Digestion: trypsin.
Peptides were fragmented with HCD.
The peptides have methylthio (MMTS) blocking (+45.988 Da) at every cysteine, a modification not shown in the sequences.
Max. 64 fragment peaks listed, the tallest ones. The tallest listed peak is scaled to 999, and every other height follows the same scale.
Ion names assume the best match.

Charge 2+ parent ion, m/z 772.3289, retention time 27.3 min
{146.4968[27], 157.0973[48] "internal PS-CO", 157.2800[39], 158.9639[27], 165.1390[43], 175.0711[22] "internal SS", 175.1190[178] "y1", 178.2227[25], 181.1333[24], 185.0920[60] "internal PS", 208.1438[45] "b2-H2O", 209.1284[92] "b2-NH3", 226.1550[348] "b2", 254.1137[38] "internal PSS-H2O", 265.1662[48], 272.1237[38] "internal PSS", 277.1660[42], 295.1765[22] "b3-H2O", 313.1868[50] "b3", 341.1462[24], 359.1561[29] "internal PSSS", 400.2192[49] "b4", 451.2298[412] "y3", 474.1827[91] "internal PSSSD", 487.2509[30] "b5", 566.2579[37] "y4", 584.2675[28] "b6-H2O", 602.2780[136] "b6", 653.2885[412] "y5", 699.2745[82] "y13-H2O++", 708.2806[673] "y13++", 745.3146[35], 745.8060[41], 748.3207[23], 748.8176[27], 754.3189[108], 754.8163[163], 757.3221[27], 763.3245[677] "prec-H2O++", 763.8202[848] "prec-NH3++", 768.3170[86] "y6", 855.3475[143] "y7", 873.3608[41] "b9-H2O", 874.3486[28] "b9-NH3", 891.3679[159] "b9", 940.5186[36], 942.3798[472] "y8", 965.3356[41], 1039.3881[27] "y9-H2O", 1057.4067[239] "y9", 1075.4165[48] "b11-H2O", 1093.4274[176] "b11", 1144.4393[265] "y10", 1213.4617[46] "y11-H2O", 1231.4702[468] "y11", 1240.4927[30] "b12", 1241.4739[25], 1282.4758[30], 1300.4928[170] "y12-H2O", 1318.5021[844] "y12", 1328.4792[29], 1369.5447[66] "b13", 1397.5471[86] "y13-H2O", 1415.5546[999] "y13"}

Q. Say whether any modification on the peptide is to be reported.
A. No, none to report.

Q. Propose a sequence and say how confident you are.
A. KPSSSDSSDSDFER [very high, 99%]